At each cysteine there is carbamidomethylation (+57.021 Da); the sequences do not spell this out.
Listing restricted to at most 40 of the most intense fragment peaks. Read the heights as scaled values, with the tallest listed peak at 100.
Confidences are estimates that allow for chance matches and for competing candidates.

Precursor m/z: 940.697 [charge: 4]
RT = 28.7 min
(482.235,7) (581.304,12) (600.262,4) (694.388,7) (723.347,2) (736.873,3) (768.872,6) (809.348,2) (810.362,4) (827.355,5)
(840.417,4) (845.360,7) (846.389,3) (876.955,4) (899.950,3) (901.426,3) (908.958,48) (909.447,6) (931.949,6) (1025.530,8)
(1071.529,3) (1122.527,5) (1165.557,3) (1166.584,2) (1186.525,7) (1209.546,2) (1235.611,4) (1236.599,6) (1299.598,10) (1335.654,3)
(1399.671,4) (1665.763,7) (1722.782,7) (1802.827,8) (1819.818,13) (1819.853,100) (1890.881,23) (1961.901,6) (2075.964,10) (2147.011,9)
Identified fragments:
840.42: y8
1165.56: y11
1665.76: y16
1722.78: y17
1819.85: y18
1890.88: y19
1961.90: y20
2075.96: y21
2147.01: y22
845.36: b9
1802.83: y18-NH3
901.43: y18-H2O^2+
827.36: b9-H2O
1209.55: b13-H2O
600.26: PTDSAQ internal
Assignment: GSTPTDSAQPSPTITTAANAAPGPQSTSTSHTQGHGQGR
P(correct): 0.90
Calculated mass: 3758.7480 Da
Intensity explained: 53%
Protein: Stress response protein NST1 (SMACR_03766, A0A8S8ZJN5)
Protein positions: 42-80
Measured neutral mass: 3758.759 Da
Another precursor seems to contribute: STGVHVLSM[Oxidation]AASGSSGM[Oxidation]LR, 2+, precursor 940.45. Ions: b5 482.24, b6 581.30, b7 694.39, y7 723.35, y12 1186.53, y13 1299.60

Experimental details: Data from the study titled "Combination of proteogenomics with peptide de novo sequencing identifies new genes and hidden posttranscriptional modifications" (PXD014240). The sample was prepared from Sordaria macrospora. Peptides were produced with trypsin as the protease.